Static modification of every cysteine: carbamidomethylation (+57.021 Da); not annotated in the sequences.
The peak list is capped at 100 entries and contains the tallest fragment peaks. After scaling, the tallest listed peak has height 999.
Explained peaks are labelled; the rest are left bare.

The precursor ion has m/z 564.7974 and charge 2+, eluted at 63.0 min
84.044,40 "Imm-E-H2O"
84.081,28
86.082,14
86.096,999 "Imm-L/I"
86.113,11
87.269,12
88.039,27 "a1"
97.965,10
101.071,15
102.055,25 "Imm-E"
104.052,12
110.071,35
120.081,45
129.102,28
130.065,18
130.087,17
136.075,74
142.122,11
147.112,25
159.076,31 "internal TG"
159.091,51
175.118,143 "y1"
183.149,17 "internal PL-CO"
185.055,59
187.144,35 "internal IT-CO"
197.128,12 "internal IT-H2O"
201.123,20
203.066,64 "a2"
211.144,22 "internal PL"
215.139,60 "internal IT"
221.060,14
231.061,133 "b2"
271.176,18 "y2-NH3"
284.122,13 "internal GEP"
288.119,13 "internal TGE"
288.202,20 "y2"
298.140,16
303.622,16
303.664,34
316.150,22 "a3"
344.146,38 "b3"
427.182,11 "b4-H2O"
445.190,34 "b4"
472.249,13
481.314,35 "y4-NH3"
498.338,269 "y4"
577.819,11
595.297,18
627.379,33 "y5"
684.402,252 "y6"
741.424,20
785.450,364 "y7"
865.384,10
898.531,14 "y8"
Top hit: DDITGEPLIR - 0.99
Elemental formula: C48H81N13O18; Monoisotopic mass: 1127.5823 Da; Error: -1.8 ppm; Share of listed intensity explained: 81%; Precursor neutral mass: 1127.580 Da; Residues the ladder does not order: P7-L8

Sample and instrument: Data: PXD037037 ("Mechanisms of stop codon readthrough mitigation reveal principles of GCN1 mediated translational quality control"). Species in the dataset: Caenorhabditis elegans and Homo sapiens. The proteins underwent trypsin digestion. Spectra were acquired by HCD fragmentation; the instrument was Q Exactive HF.